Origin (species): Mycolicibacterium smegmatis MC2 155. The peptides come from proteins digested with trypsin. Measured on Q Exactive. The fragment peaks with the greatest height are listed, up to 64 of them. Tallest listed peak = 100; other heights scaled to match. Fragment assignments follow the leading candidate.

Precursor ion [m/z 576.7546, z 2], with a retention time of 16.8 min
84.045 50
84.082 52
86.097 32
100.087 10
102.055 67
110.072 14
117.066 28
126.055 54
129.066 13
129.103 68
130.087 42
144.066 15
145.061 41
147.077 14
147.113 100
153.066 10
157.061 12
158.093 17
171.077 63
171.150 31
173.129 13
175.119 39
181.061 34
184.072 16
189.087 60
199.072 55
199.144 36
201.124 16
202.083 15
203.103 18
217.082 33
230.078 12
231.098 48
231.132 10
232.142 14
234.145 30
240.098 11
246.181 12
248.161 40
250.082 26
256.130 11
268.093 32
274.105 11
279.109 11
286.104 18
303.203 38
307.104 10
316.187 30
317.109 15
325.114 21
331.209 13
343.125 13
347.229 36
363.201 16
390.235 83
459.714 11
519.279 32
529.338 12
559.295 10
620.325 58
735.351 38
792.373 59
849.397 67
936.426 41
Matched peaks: imm(E-H2O) (84.045), imm(K-NH3) (84.082), a1 (102.055), int SG-CO (117.066), y1-H2O (129.103), y1-NH3 (130.087), int SG (145.061), y1 (147.113), int SGG-H2O (184.072), a2 (189.087), b2-H2O (199.072), int SGG (202.083), int TE-CO (203.103), b2 (217.082), int GGD (230.078), int TE (231.098), y2 (246.181), int GDT (274.105), b3-H2O (286.104), y3 (303.203), int SGGD (317.109), b4-H2O (343.125), y4 (390.235), y10-H2O^2 (459.714), y5 (519.279), y6 (620.325), y7 (735.351), y8 (792.373), y9 (849.397), y10 (936.426)
Sequence: ESSGGDTESGVK (0.99)
Calculated mass: 1151.4942 Da | Backbone bonds with an ion: 10 of 11 | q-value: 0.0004 | Protein: ABC Polyamine/Opine/Phosphonate transporter, periplasmic ligand binding protein (MSMEG_6524, A0R6E9) | Organism: Mycolicibacterium smegmatis | Residues whose order the peaks leave open: E1-S2